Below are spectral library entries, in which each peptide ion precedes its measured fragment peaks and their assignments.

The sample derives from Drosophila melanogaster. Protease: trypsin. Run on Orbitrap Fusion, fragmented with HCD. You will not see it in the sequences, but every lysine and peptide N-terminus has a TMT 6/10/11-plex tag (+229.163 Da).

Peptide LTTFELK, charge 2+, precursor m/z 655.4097
(120.08 51) "imm F"
(173.15 36)
(176.16 51)
(188.16 60)
(230.17 1000) "cleaved tag"
(248.18 31)
(315.26 295) "a(1)"
(343.25 413) "b(1)"
(376.28 426) "y(1)"
(400.28 50)
(416.31 39) "a(2)"
(444.30 205) "b(2)"
(489.36 352) "y(2)"
(501.32 48)
(517.35 46) "a(3)"
(527.34 49) "b(3)-H2O"
(545.35 186) "b(3)"
(600.39 33) "y(3)-H2O"
(618.40 193) "y(3)"
(633.40 114)
(646.41 104) "precursor-H2O++"
(664.42 71) "a(4)"
(674.41 41) "b(4)-H2O"
(680.35 39)
(692.42 144) "b(4)"
(765.47 197) "y(4)"
(793.47 86) "a(5)"
(821.46 437) "b(5)"
(866.52 223) "y(5)"
(923.54 34)
(934.54 157) "b(6)"
(938.43 31)
(952.56 65)
(967.57 414) "y(6)"
(1080.65 151)
(1134.67 54)
(1136.68 39)
(1151.69 290)
(1152.69 543)
(1154.69 414)
ID confidence: 99%

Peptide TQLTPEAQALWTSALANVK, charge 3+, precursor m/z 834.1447
(159.09 285) "imm W"
(187.07 93)
(200.10 108) "internal AQ"
(227.10 176) "internal PE"
(230.17 518) "cleaved tag"
(244.09 160)
(298.14 134) "internal PEA"
(376.28 783) "y(1)"
(397.13 283)
(426.20 252) "internal PEAQ"
(430.16 93)
(459.28 107) "b(2)"
(475.34 202) "y(2)"
(485.77 96)
(486.27 96)
(505.32 210)
(572.36 239) "b(3)"
(585.32 273)
(585.82 371)
(589.39 369) "y(3)"
(618.40 186)
(660.42 432) "y(4)"
(673.41 1000) "b(4)"
(731.49 123)
(735.40 122)
(773.51 207) "y(5)"
(786.42 125)
(799.52 106)
(844.54 92) "y(6)"
(899.50 238) "b(6)"
(931.58 119) "y(7)"
(970.54 163) "b(7)"
(996.60 91)
(1032.62 120) "y(8)"
(1062.53 106)
(1098.60 127) "b(8)"
(1169.63 183) "b(9)"
(1170.64 228) "b(9) isotope"
(1282.72 134) "b(10)"
(1283.72 201) "b(10) isotope"
ID confidence: 99%

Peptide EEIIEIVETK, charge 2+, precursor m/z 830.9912
(173.15 34)
(176.16 40)
(186.15 34)
(188.16 42)
(230.17 714) "cleaved tag"
(243.13 65) "internal EI"
(331.22 164) "a(1)"
(356.22 58) "internal EII"
(359.21 327) "b(1)"
(376.27 333) "y(1)"
(460.26 203) "a(2)"
(477.32 465) "y(2)"
(485.26 43) "internal EIIE"
(488.25 957) "b(2)"
(573.34 212) "a(3)"
(588.35 53) "y(3)-H2O"
(601.34 709) "b(3)"
(606.36 372) "y(3)"
(686.43 64) "a(4)"
(705.43 404) "y(4)"
(714.42 476) "b(4)"
(806.42 30)
(815.47 94) "a(5)"
(818.52 281) "y(5)"
(821.99 110) "precursor-H2O++"
(843.46 1000) "b(5)"
(928.55 61) "a(6)"
(929.55 69) "y(6)-H2O"
(947.56 348) "y(6)"
(956.55 468) "b(6)"
(1055.62 251) "b(7)"
(1060.64 268) "y(7)"
(1173.73 113) "y(8)"
(1184.66 165) "b(8)"
(1285.70 34) "b(9)"
(1302.77 75) "y(9)"
(1431.81 44)
(1502.85 72)
(1503.85 149)
(1505.86 168)
ID confidence: 99%

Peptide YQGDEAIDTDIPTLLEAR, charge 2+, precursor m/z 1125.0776
(158.09 61) "y(1)-NH3"
(175.12 272) "y(1)"
(181.10 70)
(188.16 69)
(230.17 845) "cleaved tag"
(246.16 454) "y(2)"
(294.18 79) "internal IPT-H2O"
(312.19 125) "internal IPT"
(365.24 283) "a(1)"
(376.27 66)
(393.23 425) "b(1)"
(425.27 77) "internal IPTL"
(488.28 62) "y(4)"
(493.30 88) "a(2)"
(521.29 302) "b(2)"
(554.32 69) "internal PTLLE"
(578.31 75) "b(3)"
(693.34 631) "b(4)"
(782.44 91) "y(7)-NH3"
(794.38 101) "a(5)"
(799.46 358) "y(7)"
(822.38 328) "b(5)"
(865.42 69) "a(6)"
(893.42 385) "b(6)"
(912.55 1000) "y(8)"
(1006.50 196) "b(7)"
(1028.57 63)
(1116.57 114) "precursor-NH3++"
(1121.53 292) "b(8)"
(1128.62 422) "y(10)"
(1243.65 115) "y(11)"
(1337.60 495) "b(10)"
(1357.73 69)
(1427.77 85) "y(13)"
(1428.77 101) "y(13) isotope"
(1450.69 105) "b(11)"
(1451.69 112) "b(11) isotope"
(1556.81 119) "y(14)"
(1557.81 133) "y(14) isotope"
(1729.86 88)
ID confidence: 99%